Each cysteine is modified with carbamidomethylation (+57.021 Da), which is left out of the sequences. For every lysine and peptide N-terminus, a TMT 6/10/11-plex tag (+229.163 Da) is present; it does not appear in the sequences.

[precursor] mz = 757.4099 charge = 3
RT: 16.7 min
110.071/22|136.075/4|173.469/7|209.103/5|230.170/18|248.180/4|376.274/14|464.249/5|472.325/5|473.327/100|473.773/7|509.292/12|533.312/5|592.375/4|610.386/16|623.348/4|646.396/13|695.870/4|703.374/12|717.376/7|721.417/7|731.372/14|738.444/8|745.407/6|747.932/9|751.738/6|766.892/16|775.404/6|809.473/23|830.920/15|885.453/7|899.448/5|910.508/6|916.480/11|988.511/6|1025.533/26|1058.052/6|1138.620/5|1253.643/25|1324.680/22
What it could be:
1) TTTLYTDIDAHAQHPK (prob. 99%)
Modifications: only the fixed ones | Molecular formula: C95[13C]8H162N24[15N]2O31 | Calculated monoisotopic mass: 2269.2108 Da | Mass error: -1.3 ppm | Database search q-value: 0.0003 | Order not fixed by the main ion series: T1-T3, Y5-T6
Assignments:
ion	m/z
imm. H	110.071
imm. Y	136.075
internal AH	209.103
cleaved tag	230.170
y1	376.274
y2	473.327
y6(2+)	473.773
y7(2+)	509.292
b3	533.312
y3-18	592.375
y3	610.386
y9(2+)	623.348
b4	646.396
y4-17	721.417
b11(2+)	731.372
y4	738.444
parent-17(3+)	751.738
b12(2+)	766.892
b13(2+)	830.920
b14(2+)	899.448
b6	910.508
b7	1025.533
b8	1138.620
b9	1253.643
b10	1324.680

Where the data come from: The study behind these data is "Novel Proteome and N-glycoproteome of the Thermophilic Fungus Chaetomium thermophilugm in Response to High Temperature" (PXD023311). Source organism: Thermochaetoides thermophila. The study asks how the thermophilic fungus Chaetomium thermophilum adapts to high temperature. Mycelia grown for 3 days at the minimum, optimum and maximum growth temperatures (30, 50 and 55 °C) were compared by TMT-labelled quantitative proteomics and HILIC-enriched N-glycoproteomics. Sample conditions: strain: CGMCC 3.17990; material: mycelium; medium: CCM medium; time: 3 days growth; temperature: 30, 50 and 55 °C mixed in one TMT set; fraction: 17. Proteins were subjected to digestion with trypsin. Acquisition details: instrument Q Exactive Plus, fragmentation HCD.